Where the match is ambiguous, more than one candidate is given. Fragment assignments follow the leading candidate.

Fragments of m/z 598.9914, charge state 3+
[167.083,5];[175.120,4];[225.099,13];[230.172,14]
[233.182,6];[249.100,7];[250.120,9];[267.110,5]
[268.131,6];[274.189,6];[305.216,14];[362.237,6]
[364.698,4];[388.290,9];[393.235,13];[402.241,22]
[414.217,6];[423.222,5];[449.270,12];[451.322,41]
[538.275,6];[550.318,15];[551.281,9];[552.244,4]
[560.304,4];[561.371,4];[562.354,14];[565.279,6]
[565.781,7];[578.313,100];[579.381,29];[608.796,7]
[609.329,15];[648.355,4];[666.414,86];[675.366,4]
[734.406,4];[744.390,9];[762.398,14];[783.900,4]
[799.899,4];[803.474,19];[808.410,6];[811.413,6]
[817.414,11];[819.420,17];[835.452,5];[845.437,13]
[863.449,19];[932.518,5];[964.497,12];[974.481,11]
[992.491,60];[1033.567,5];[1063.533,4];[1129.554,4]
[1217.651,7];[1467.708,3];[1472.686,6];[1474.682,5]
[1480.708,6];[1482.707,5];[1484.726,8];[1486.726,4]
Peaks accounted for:
ion	m/z
y1	451.322
y2	579.381
y3	666.414
y4	803.474
y4++	402.241
y5	932.518
y6	1033.567
y8	1217.651
y8++	609.329
b1	362.237
b2	449.270
b3	578.313
b4	675.366
b5	762.398
b6	863.449
b7	992.491
b8	1129.554
b8++	565.279
b9++	608.796
y2-H2O	561.371
y2-NH3	562.354
y4-H2O++	393.235
b3-H2O	560.304
b5-H2O	744.390
b6-H2O	845.437
b7-H2O	974.481
a3	550.318
a5	734.406
a6	835.452
a7	964.497
int(HS)	225.099
int(EH-H2O)	249.100
int(EH)	267.110
int(PSTEH)	552.244
cleaved tag	305.216
b8++ isotope	565.781
Top candidate: [TMTpro]-GSEPSTEHSQK[TMTpro], very high, 99%
Mods: a TMTpro tag on the N-terminus and a TMTpro tag on K11; Chemical formula: C63[13C]14H125N17[15N]4O27; Calculated monoisotopic mass: 1793.9405 Da; Precursor mass error: +6.6 ppm; Backbone bonds with an ion: 10 of 10; Protein: Ankyrin-2 (Ank2, Q8C8R3); Position in protein: 2262-2272; Measured neutral mass: 1793.952 Da

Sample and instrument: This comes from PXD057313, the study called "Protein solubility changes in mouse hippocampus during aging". Organism of origin: Mus musculus. Conditions of this sample: run type: fraction series; material: hippocampus; fraction: 27. The protease used was trypsin. These are HCD spectra acquired on Orbitrap Exploris 480.